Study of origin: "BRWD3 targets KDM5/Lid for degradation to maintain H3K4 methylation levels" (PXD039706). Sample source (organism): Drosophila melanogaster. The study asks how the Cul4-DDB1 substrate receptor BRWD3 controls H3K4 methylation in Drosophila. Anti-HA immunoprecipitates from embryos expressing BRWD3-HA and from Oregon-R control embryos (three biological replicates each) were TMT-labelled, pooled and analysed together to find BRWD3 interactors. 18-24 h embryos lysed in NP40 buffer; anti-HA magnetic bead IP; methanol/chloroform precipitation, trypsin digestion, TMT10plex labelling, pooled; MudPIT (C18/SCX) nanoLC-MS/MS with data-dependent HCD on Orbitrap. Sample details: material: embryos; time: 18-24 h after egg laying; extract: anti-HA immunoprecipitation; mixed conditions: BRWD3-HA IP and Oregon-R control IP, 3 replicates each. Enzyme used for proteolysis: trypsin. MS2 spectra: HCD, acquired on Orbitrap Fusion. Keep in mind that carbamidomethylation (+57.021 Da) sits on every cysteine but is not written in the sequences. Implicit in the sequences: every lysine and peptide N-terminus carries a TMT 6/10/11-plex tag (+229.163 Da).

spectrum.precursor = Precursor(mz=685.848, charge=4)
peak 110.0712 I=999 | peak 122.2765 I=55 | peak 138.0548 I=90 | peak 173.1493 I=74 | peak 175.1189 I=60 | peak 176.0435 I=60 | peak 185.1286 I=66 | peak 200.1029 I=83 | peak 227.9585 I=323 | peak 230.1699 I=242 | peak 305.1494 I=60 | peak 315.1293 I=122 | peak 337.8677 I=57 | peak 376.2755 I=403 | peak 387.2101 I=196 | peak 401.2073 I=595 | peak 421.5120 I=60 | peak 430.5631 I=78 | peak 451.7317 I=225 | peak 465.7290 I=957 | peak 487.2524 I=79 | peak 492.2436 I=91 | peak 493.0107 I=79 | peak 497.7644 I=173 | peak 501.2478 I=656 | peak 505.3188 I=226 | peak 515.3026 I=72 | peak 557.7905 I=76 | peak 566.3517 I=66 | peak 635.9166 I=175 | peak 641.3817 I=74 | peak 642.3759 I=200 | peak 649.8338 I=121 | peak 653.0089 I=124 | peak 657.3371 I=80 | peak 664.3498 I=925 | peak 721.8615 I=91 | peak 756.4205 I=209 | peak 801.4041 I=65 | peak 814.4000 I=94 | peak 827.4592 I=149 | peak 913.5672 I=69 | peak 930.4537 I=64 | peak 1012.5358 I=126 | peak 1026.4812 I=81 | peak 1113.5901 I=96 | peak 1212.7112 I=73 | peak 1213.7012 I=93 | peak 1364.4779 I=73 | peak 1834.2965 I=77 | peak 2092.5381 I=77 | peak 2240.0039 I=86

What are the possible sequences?
1) FTADHEALAQEGQTNAANHEK 99%

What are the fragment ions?
y1 at 376.2755, y2 at 505.3188, y3 at 642.3759, y4 at 756.4205, y5 at 827.4592, y7 at 1012.5358, y8 at 1113.5901, y10++ at 649.8338, b4 at 664.3498, b5 at 801.4041, b5++ at 401.2073, b6 at 930.4537, b6++ at 465.7290, b7++ at 501.2478, b8++ at 557.7905, b10++ at 657.3371, b11++ at 721.8615, b13++ at 814.4000, y7-H2O++ at 497.7644, b7-H2O++ at 492.2436, internal AL at 185.1286, internal AQ at 200.1029, internal QEG at 315.1293, imm(H) at 110.0712, tag ion at 230.1699

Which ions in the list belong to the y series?
y1, y2, y3, y4, y5, y7, y8 and y10.